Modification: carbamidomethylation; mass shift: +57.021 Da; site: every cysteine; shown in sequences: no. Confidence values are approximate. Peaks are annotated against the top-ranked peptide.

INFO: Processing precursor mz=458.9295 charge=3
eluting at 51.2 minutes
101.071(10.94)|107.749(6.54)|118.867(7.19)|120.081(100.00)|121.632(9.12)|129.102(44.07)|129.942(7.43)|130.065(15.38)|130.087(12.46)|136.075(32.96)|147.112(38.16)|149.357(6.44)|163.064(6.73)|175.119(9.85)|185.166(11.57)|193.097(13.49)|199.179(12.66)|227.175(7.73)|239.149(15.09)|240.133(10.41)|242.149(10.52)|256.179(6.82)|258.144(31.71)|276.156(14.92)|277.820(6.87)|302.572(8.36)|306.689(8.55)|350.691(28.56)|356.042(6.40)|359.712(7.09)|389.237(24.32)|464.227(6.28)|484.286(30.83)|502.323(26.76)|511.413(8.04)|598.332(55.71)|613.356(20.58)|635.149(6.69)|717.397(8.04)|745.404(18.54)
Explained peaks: 147.11 -> y1 +K, 276.16 -> y2 +E, 389.24 -> y3 +L, 502.32 -> y4 +I, 256.18 -> b2 +VR, 484.29 -> b4 +LD, 598.33 -> b5 +N, 745.40 -> b6 +F, 129.10 -> y1-H2O, 130.09 -> y1-NH3, 258.14 -> y2-H2O, 613.36 -> y5-NH3, 306.69 -> y5-H2O++, 239.15 -> b2-NH3, 120.08 -> b2-NH3++, 199.18 -> int IL-CO, 227.18 -> int IL, 242.15 -> int QI, 101.07 -> immonium Q
Interpretation: VRLDNFQILEK
Confidence: very high
Close rivals: nothing close
Calculated monoisotopic mass: 1373.7667 Da | Protein match: MHD domain-containing protein (ASPBRDRAFT_53717, A0A1L9UPM9) | Organism: Aspergillus brasiliensis | Observed mass: 1373.767 Da

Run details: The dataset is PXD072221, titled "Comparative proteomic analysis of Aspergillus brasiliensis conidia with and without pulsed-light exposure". The sample comes from Aspergillus brasiliensis CBS 101740. Sample details: strain: CBS 101740; material: conidia; treatment: untreated control; dose: 0 J/cm2. The peptides come from proteins digested with trypsin. The measurements were made on Q Exactive HF.